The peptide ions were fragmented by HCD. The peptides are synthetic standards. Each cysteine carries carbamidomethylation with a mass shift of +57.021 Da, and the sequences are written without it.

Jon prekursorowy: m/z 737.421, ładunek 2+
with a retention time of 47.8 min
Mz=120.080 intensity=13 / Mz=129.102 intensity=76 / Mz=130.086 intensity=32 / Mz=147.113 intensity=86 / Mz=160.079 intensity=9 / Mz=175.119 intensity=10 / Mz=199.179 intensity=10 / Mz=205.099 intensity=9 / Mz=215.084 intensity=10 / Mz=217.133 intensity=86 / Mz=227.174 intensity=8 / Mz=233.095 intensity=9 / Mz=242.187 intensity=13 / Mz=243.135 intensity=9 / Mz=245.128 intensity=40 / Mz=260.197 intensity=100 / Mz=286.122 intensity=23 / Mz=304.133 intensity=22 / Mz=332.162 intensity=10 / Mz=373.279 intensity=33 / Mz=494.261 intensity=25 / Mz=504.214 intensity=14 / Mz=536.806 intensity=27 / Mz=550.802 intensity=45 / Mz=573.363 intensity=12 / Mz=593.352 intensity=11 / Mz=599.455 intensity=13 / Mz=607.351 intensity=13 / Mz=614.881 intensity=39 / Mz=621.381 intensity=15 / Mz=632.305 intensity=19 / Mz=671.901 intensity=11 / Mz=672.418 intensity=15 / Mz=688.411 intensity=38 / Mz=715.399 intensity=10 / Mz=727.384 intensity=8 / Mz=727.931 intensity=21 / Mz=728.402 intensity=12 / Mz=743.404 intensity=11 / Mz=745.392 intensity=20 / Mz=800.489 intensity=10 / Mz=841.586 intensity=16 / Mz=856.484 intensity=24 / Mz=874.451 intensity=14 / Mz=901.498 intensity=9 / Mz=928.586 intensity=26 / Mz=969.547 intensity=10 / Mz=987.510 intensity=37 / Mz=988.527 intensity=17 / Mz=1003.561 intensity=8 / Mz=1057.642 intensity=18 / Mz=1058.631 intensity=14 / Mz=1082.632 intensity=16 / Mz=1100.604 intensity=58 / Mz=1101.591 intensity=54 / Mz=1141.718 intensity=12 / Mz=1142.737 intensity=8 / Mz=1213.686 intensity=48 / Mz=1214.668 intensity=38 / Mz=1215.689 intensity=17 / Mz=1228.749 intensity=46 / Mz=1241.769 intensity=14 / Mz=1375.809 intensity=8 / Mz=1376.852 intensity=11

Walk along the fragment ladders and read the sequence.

Precursor neutral mass is 1472.827 Da (m/z 737.421, charge state 2+).

From the C-terminus, the y series, with water plus one proton (19.018) as its origin:
y1 147.113: +128.095 = K
y2 260.197: +113.084 = L/I
y3 373.279: +113.082 = L/I
y5 573.363: +200.084 = perhaps A + E (order unknown)
y6 672.418: +99.055 = V
y7 800.489: +128.071 = Q
y8 928.586: +128.097 = K
y9 1057.642: +129.056 = E
y11 1241.769: +184.127 = perhaps A + L/I (order unknown)
Intact peptide (MH+) less the final y ion: 232.07 = residues not identified by this step

Stepping through the b ions from the N-terminus, beginning from a proton (1.007):
b2 233.095: +232.088 = perhaps M + T (order unknown)
b3 304.133: +71.038 = A
b 901.498: +597.365 = residues not identified by this step
b 1214.668: +313.170 = residues not identified by this step
The whole peptide (MH+ - H2O) lies 241.16 above the last b ion, matching perhaps L/I + Q (order unknown)

The complement of y 1057.642 lies 113.07 from b 304.133: L/I

The steps fix {232.088}ALEKQV{200.084}LLK, where a mass stands for residues that they leave open. Mass does not tell L from I, so L stands for either.

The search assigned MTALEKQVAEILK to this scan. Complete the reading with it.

232.088 = MT (calculated 232.088)
200.084 = AE (calculated 200.080)
The whole peptide comes to 1472.827 Da, against 1472.827 measured.

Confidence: firm, 99%
Assigned peaks: y1-H2O (129.102), y1-NH3 (130.086), y1 (147.113), a2 (205.099), b2-H2O (215.084), b2 (233.095), y2-H2O (242.187), y2 (260.197), b3-H2O (286.122), b3 (304.133), y3 (373.279), y5 (573.363), y11^2 (621.381), y12^2 (671.901), y6 (672.418), precursor-H2O^2 (728.402), y7 (800.489), b8 (901.498), y8 (928.586), y9 (1057.642), b11 (1214.668), y11 (1241.769)